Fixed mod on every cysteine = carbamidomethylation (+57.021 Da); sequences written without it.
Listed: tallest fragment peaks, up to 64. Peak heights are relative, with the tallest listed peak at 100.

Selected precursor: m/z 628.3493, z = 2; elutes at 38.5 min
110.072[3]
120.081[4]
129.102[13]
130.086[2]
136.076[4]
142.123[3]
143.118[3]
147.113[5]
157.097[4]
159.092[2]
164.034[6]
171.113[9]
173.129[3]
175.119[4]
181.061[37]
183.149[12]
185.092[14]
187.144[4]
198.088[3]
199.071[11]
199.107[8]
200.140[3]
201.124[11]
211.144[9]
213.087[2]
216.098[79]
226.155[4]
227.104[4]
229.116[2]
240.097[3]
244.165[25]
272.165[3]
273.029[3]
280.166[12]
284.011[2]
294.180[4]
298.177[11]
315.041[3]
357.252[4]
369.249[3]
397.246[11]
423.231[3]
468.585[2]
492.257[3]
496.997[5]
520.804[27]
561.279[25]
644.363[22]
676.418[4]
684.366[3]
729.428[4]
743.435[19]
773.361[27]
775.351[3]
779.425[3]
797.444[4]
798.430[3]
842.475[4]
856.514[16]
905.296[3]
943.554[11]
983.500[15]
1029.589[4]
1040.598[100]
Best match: SQPSLVSEALPK
Chance of being right: 99%
PTMs: none
Elemental formula: C55H94N14O19
Monoisotopic mass: 1254.6820 Da
Precursor mass error: +1.7 ppm
From protein: Protocadherin-12 (PCDH12, Q9NPG4)
Residues: 358-369
Taxon: Homo sapiens
Residues whose order the peaks leave open: S1-Q2, S7-A9
Assigned peaks: y1-H2O (129.102), y1-NH3 (130.086), y1 (147.113), internal-PS-CO (157.097), internal-SL-CO (173.129), internal-LP-CO (183.149), internal-PS (185.092), b2-H2O (198.088), b2-NH3 (199.071), internal-SL (201.124), internal-LP (211.144), b2 (216.098), y2-H2O (226.155), y2 (244.165), internal-PSL-H2O (280.166), internal-PSL (298.177), y3 (357.252), internal-PSLV (397.246), y10^2 (520.804), y6 (644.363), y7 (743.435), y8 (856.514), y9 (943.554), y10 (1040.598)

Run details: The sample was obtained from Homo sapiens. Fragmentation method: HCD.